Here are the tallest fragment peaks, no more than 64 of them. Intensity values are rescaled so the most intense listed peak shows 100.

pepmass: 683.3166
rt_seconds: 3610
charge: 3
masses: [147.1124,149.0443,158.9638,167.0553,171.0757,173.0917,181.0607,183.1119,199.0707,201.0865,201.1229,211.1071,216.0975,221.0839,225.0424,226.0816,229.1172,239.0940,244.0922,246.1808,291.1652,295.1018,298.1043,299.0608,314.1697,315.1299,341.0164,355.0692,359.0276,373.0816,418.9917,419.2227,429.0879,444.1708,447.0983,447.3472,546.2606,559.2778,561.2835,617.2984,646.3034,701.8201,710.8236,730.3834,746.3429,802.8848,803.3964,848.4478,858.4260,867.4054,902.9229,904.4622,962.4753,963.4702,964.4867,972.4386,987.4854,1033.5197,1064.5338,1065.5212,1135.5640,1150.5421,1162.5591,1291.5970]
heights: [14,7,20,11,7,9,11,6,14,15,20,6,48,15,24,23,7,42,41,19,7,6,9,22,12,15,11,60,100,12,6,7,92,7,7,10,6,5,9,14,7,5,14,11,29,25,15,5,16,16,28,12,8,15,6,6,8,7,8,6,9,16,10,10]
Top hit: NEAELAEEEETNKGEEVK
Conf.: 0.99
Not ruled out: none
PTMs: none
Chemical formula: C83H134N22O38
Backbone bonds with an ion: 11 of 17
Neutral mass: 2046.928 Da
Ion assignments:
ion	m/z
a2	216.10
b2	244.09
y13²⁺	746.34
y16²⁺	902.92
y14²⁺	802.88
b2-H2O	226.08
y2	246.18
y15²⁺	867.41
b3	315.13
y1	147.11
y12²⁺	710.82
internal-AEL	314.17
y10	1162.56
y11	1291.60
y5	561.28
b3-NH3	298.10
b4	444.17
y9	1033.52
y11²⁺	646.30
y12-H2O²⁺	701.82

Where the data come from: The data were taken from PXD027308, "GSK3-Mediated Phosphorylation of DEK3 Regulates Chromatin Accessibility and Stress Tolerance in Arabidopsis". The sample analysed here came from Arabidopsis thaliana. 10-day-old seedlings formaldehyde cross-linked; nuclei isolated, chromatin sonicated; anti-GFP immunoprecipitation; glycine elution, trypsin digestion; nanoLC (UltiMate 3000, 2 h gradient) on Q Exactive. Recorded for this sample: material: seedling nuclei; time: 10 days old; genotype: DEK3 T313A-GFP (phospho-null); treatment: GFP immunoprecipitation; extract: anti-GFP pull-down of cross-linked nuclear extract. Protease used: trypsin. Mass spectrometer: Q Exactive. Fragmentation method: HCD.